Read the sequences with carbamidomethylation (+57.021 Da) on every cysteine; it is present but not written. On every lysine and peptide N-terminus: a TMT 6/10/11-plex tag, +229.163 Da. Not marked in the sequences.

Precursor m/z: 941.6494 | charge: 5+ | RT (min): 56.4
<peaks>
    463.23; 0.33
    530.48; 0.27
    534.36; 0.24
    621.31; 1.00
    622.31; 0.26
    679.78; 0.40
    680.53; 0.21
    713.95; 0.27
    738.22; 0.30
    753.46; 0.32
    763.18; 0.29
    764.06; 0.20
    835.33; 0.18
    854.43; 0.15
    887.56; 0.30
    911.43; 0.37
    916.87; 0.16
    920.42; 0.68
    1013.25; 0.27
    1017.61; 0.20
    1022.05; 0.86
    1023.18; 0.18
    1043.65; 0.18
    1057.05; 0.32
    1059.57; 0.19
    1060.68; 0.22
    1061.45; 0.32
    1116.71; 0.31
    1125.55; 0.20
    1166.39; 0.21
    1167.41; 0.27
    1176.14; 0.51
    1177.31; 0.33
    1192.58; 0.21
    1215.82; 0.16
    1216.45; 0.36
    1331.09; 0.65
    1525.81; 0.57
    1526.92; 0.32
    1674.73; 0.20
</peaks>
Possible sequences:
* AFDEDEDDPYVPM[Oxidation]RPGVATPLVSSSDYM[Oxidation]PMAPQNVSASK (likely)
* AFDEDEDDPYVPM[Oxidation]RPGVATPLVSSSDYMPM[Oxidation]APQNVSASK (unlikely)
Same sequence; the site is what is uncertain.
From protein: Insulin receptor substrate 4 (IRS4, O14654) | Organism: Homo sapiens
Peak labels, assuming the first: 463.23: y2+, 534.36: y3+, 621.31: y4+, 1059.57: y8+, 530.48: y8++, 679.78: y11++, 753.46: y12++, 835.33: y13++, 1060.68: y28+++, 1166.39: b8+, 713.95: b10++, 1525.81: b11+, 1125.55: b18++, 1176.14: b19++, 1331.09: b22++, 1215.82: b20-H2O++, 1167.41: b19-H2O++ or b19-NH3++, 622.31: y4+ iso1, 1526.92: b11+ iso1

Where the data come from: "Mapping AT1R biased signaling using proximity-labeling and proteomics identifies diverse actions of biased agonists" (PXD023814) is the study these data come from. Sample: Homo sapiens. Sample details: material: cells (streptavidin-enriched proximity-labeled proteins); genotype: doxycycline-inducible AT1R-APEX overexpression; extract: biotin-streptavidin enrichment; method: TMT multiplexed labeling, Orbitrap. The peptides come from proteins digested with trypsin. Precursors were fragmented using CID. Fragments were measured at unit resolution, so match them within 0.5 m/z.